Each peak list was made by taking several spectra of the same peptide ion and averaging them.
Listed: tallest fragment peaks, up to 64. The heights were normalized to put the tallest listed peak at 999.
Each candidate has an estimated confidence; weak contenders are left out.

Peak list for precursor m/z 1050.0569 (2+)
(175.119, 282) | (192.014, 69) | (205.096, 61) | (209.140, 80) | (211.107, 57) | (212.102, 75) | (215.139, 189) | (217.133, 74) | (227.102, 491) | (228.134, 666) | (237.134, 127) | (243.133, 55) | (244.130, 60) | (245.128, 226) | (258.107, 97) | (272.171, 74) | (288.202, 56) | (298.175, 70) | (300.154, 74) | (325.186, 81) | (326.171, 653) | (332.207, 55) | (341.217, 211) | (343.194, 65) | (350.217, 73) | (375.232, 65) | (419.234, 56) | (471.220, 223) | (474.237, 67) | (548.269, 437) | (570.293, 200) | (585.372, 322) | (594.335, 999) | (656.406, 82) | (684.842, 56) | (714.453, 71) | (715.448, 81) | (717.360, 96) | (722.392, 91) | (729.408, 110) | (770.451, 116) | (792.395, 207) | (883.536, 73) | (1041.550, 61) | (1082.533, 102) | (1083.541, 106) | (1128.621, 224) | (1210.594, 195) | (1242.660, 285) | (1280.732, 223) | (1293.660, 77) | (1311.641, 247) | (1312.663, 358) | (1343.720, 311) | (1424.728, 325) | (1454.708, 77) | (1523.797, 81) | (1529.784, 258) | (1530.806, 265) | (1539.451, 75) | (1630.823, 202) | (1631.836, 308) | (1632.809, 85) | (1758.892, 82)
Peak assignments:
175.119: y1
211.107: b2-NH3
228.134: b2
288.202: y2
298.175: internal PLS
325.186: internal LQT-H2O
341.217: b3
343.194: internal LQT
375.232: y3
585.372: y5
656.406: y6
770.451: y7
883.536: y8
1041.550: p-NH3++
1128.621: y11
1242.660: y12
1311.641: b12-H2O
1312.663: b12-H2O iso1
1343.720: y13
1529.784: y14
1530.806: y14 iso1
1630.823: y15
1631.836: y15 iso1
1758.892: y16
Top candidate: VQLQTWTNGGMLNAPLSLR
Match confidence: 0.99
Modified residues: none; Chemical formula: C92H151N27O27S; Calculated monoisotopic mass: 2098.0993 Da; Source protein: Uncharacterized protein YjcZ (yjcZ, P39267)

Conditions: Sample source (organism): Escherichia coli. Acquired with HCD fragmentation.